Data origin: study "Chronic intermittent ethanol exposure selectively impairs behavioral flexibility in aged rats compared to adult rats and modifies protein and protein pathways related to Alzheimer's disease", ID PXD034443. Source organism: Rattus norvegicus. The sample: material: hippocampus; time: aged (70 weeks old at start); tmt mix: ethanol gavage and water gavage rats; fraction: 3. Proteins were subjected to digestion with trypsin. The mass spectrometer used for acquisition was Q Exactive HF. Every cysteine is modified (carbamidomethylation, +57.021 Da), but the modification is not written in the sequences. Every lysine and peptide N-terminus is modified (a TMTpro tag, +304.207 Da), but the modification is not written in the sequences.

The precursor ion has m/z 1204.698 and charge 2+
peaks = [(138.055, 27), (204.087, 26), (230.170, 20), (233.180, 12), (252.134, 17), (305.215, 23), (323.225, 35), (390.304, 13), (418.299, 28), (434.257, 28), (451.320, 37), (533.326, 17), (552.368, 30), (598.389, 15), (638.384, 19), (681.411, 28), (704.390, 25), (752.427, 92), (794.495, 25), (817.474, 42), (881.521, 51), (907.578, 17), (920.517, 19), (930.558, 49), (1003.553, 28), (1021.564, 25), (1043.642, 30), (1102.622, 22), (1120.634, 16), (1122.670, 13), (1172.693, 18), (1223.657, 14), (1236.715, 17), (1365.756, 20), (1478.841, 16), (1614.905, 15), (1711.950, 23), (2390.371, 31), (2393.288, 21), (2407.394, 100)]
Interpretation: EVGNLLLENSQLLETK
Assignment confidence: almost certain
Formula: C94[13C]14H184N22[15N]4O34
Backbone bonds with an ion: 13 of 15
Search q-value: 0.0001
Protein match: C-Jun-amino-terminal kinase-interacting protein 3 (Mapk8ip3, E9PSK7)
Annotated peaks:
- 305.215: intact tag
- 434.257: b1
- 451.320: y1
- 533.326: b2
- 552.368: y2
- 681.411: y3
- 704.390: b4
- 794.495: y4
- 817.474: b5
- 907.578: y5
- 930.558: b6
- 1043.642: b7
- 1122.670: y7
- 1172.693: b8
- 1236.715: y8
- 1365.756: y9
- 1478.841: y10
- 1614.905: b12